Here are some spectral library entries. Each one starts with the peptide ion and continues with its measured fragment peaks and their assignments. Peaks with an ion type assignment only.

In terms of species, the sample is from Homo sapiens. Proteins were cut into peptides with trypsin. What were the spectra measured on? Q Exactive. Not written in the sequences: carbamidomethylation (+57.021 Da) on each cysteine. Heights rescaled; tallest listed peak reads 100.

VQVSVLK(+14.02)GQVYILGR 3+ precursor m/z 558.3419
171.1120=5 int LG
175.1196=12 y1
187.1086=6 int VS
200.1398=7 a2
211.1076=6 b2-NH3
228.1344=31 b2
256.2028=4 int LK(+14.02)
268.1666=7 int VSV-H2O
286.1768=5 int VSV
328.2003=6 y3-NH3
345.2266=4 y3
458.3114=4 y4
621.3711=9 y5
630.3970=8 y11^2
905.5219=36 y8
1047.6366=33 y9
1160.7163=14 y10
1346.8173=92 y12
1445.8842=100 y13
1556.9250=18 y14-NH3
P(correct): 90%